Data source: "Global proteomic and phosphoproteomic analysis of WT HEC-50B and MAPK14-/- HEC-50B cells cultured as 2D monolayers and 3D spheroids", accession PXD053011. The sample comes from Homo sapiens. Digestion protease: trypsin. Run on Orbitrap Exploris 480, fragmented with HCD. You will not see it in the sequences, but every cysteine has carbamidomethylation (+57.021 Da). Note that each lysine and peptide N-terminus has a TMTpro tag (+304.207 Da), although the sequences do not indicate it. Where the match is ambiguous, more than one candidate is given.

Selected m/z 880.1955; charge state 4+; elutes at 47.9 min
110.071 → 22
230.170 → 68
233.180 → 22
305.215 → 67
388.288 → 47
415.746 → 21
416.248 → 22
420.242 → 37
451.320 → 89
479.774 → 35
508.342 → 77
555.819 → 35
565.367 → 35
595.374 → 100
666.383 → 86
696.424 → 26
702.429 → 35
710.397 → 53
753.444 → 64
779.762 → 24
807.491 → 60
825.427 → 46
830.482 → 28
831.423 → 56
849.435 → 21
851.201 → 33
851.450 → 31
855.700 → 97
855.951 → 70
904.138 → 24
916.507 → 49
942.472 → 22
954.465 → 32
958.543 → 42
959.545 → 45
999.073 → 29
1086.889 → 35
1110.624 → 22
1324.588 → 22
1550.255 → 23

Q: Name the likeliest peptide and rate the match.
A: DEEKPKIEDVGS[Phospho]DEEDDSGK (0.99)

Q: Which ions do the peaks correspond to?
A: 305.215 cleaved tag, 420.242 b1, 451.320 y1, 508.342 y2, 555.819 b4++, 595.374 y3, 666.383 b9+++, 710.397 y4, 825.427 y5, 855.700 p-H3PO4++++, 855.951 p-H3PO4++++ isotope, 954.465 y6, 999.073 b9++, 1110.624 b4, 1324.588 y10-H3PO4

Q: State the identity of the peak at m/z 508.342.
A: Assignment for m/z 508.342: y2, i.e. the last 2 residues (GK), charge 1+.

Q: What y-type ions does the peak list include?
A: y1, y2, y3, y4, y5 and y6.

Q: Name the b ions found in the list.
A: b1, b4 and b9.

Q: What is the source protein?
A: Heat shock protein HSP 90-beta (HSP90AB1, P08238), residues 244 to 263 (other genes whose proteins hold it: 1).